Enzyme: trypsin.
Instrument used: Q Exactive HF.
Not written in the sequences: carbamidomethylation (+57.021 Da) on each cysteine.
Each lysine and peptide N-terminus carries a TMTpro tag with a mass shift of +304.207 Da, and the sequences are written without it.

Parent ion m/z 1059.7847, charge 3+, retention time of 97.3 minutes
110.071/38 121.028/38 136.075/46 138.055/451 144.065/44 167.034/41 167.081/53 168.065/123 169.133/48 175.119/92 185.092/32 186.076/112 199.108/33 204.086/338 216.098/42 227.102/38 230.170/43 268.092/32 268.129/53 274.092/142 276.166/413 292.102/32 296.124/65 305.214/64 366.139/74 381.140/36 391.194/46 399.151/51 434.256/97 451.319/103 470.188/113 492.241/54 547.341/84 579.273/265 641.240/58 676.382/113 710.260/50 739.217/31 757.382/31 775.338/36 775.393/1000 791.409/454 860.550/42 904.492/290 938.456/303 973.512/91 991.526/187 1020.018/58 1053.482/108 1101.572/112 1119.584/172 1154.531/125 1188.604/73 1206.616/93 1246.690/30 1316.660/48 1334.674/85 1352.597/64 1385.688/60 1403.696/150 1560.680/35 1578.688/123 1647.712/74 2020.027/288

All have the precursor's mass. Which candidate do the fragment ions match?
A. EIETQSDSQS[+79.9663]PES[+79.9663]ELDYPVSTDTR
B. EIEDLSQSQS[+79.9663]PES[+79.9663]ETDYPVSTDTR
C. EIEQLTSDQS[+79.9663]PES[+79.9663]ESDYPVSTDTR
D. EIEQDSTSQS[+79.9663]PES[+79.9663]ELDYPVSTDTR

Answer: B
Series b and y, matched ions: 11 for A, 18 for B, 11 for C and 11 for D.

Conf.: confident
Annotation: 136.075 immonium Y, 175.119 y1, 199.108 internal-PE-CO, 216.098 internal-SQ, 227.102 internal-PE, 276.166 y2, 305.214 cleaved tag, 391.194 y3, 434.256 b1, 492.241 y4, 547.341 b2, 579.273 y5, 676.382 b3, 739.217 internal-PES[+79.9663]ETD, 757.382 y7-H2O, 775.393 y7, 791.409 b4, 904.492 b5, 938.456 y8, 973.512 b6-H2O, 991.526 b6, 1053.482 y9, 1101.572 b7-H2O, 1119.584 b7, 1154.531 y10, 1188.604 b8-H2O, 1206.616 b8, 1316.660 b9-H2O, 1334.674 b9, 1352.597 y12-H3PO4, 1403.696 b10-H3PO4, 1578.688 y14-H3PO4